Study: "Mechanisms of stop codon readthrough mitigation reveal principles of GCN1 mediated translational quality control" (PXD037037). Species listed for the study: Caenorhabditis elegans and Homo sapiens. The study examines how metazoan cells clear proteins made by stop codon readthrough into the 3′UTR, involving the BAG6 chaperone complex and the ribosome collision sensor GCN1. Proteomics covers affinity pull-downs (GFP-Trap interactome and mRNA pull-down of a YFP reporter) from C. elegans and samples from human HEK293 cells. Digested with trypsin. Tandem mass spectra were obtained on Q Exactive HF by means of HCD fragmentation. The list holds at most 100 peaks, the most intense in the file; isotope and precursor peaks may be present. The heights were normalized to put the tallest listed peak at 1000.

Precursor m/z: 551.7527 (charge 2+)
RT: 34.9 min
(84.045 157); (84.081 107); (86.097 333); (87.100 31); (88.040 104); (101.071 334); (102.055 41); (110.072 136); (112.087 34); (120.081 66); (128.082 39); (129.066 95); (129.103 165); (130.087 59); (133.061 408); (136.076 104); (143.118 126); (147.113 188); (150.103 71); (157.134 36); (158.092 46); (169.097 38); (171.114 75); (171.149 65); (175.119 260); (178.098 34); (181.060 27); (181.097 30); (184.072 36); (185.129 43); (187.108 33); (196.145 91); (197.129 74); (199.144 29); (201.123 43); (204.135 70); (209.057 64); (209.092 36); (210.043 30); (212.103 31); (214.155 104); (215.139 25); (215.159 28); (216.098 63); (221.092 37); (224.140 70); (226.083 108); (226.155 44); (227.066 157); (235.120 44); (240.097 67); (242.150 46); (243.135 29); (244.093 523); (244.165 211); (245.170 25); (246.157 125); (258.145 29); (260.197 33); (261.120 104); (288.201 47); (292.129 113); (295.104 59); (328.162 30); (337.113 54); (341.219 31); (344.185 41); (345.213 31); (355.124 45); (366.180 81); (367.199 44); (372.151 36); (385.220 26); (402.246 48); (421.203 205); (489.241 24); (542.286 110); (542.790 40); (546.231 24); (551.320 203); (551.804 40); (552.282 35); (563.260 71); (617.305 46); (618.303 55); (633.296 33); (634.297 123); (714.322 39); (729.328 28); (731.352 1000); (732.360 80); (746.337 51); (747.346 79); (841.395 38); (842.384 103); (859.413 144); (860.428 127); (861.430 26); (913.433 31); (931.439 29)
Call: DQQPAC[+57.0215]N[+0.9840]LR, 0.95
Elemental formula: C43H71N15O17S
Theoretical neutral mass: 1101.4873 Da
Mass error: +3.2 ppm
Matched intensity: 43%
Observed mass: 1101.491 Da
Identified fragments: 731.352 [y6]; 244.093 [b2]; 101.071 [immonium Q]; 86.097 [immonium L/I]; 175.119 [y1]; 227.066 [b2-NH3]; 84.045 [immonium Q-NH3]; 859.413 [y7]; 634.297 [y5]; 226.083 [b2-H2O]; 88.040 [a1]; 842.384 [y7-NH3]; 366.180 [y6^2]; 732.360 [y6 iso1]; 563.260 [y4]; 216.098 [a2]; 288.201 [y2]; 158.092 [y1-NH3]; 355.124 [b3-NH3]; 714.322 [y6-NH3]; 372.151 [b3]; 112.087 [immonium R-NH3]; 87.100 [immonium L/I iso1]; 385.220 [y3-H2O]; 546.231 [y4-NH3]